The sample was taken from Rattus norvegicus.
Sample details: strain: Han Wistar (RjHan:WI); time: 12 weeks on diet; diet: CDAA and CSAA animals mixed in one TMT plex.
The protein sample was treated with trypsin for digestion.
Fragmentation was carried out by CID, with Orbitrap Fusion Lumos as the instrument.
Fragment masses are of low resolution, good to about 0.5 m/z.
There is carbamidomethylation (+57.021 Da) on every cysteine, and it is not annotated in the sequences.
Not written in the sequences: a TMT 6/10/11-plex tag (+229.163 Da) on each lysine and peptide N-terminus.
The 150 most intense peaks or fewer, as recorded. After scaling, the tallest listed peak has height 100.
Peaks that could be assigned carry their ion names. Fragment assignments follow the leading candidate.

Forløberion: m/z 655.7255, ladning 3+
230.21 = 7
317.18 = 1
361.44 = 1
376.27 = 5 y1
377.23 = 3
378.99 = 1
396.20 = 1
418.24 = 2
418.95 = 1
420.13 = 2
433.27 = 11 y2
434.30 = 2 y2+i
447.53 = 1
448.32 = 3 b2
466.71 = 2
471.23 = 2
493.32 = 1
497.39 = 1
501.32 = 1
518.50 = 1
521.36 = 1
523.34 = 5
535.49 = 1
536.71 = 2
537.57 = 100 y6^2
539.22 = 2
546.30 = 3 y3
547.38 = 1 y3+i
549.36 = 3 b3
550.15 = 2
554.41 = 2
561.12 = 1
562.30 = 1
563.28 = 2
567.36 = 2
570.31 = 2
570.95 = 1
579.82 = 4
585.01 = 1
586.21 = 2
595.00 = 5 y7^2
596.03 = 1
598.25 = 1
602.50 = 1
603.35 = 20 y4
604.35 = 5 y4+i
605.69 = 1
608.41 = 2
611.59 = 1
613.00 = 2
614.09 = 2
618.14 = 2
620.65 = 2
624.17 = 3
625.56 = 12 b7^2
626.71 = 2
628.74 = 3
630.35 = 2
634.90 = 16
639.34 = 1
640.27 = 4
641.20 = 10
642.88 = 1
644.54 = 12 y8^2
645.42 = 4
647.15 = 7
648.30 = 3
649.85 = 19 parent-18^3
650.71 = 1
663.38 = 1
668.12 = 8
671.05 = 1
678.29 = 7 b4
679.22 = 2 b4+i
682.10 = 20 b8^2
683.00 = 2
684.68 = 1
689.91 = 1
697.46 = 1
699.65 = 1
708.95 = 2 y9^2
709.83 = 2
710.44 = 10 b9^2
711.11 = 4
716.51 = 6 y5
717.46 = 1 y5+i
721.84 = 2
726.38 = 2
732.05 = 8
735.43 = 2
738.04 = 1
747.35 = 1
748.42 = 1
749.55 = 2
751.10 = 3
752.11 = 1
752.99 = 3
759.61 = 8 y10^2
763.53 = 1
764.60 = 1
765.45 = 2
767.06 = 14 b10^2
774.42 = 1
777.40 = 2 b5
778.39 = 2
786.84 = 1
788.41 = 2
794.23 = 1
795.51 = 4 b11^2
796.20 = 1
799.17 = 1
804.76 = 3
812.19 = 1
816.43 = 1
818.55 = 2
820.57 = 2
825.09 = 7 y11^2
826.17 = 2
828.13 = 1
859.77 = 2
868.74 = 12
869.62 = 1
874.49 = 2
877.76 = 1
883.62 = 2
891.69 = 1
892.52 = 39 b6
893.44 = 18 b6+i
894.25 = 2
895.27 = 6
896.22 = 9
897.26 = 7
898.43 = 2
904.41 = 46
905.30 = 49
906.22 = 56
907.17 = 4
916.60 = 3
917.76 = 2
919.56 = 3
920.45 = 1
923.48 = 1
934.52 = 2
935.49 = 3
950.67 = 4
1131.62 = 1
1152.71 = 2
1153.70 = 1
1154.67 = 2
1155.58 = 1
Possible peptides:
#1 SMTEVDKLGIGK (0.99)
Elemental formula: C78[13C]12H156N17[15N]3O25S | Calculated mass: 1964.1585 Da | Error: -1.9 ppm | Bonds covered: 11 of 11 | Organism: Rattus norvegicus | Peptide ends: one end was not made by the enzyme | Order not fixed by the main ion series: none